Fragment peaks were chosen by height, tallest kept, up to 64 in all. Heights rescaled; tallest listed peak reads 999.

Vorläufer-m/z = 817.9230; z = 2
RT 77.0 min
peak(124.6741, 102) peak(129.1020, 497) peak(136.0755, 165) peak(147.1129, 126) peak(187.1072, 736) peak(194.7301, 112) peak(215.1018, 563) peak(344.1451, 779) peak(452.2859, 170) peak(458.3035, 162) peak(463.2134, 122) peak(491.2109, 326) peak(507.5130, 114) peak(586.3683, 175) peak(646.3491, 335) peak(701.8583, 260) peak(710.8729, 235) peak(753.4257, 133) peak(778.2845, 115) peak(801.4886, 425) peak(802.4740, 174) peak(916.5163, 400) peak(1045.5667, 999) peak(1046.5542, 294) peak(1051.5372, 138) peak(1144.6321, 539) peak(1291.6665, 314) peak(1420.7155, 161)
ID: DVEFVEDSKQGIIR
Match probability: 99%
Precursor error: +0.2 ppm; Matched intensity: 72%; Bonds covered: 8 of 13; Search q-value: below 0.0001; Protein match: Small ribosomal subunit protein uS8 (rpsH, A0ABM5M3R0); Organism: Bacillus atrophaeus; Stretches of unproven order: D1-V2, S8-K9, G11-R14
Assignments: y4 (458.3035); y5 (586.3683); y7 (801.4886); y8 (916.5163); y9 (1045.5667); y10 (1144.6321); y11²⁺ (646.3491); y12 (1420.7155); y12²⁺ (710.8729); b2 (215.1018); b3 (344.1451); b4 (491.2109); y12-H2O²⁺ (701.8583); a2 (187.1072); a4 (463.2134)

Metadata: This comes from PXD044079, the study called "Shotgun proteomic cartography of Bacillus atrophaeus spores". This one is from Bacillus atrophaeus ATCC 9372. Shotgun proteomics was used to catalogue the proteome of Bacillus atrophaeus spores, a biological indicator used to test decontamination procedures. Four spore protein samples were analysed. Peptides were produced with trypsin as the protease. Recorded on Q Exactive HF.